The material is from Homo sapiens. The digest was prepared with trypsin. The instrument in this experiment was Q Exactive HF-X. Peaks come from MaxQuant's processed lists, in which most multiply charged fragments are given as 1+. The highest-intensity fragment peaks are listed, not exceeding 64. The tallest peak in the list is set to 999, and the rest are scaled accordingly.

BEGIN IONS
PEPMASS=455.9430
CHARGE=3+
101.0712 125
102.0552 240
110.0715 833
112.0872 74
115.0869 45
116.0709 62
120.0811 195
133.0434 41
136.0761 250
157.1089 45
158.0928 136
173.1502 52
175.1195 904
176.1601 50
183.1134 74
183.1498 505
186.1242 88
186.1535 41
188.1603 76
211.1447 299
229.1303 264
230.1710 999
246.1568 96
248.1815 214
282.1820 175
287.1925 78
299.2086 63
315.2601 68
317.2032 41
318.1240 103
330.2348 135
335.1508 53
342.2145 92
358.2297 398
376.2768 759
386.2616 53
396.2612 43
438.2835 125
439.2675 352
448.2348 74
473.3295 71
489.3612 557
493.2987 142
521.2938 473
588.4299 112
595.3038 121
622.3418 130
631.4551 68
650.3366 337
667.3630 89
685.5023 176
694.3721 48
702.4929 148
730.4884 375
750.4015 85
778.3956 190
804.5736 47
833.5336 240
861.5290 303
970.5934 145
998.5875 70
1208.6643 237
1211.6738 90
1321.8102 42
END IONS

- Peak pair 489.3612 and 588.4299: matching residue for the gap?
  The spacing of 99.0687 matches valine (V), whose residue mass is 99.0684.

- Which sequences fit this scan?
  (tmt)-GAYEQVIK(tmt)
ID confidence: very strong, 99%

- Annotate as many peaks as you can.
  101.0712 -> immonium Q | 102.0552 -> immonium E | 136.0761 -> immonium Y | 230.1710 -> whole tag | 287.1925 -> b1 | 330.2348 -> a2 | 358.2297 -> b2 | 376.2768 -> y1 | 489.3612 -> y2 | 493.2987 -> a3 | 521.2938 -> b3 | 588.4299 -> y3 | 622.3418 -> a4 | 650.3366 -> b4 | 750.4015 -> a5 | 778.3956 -> b5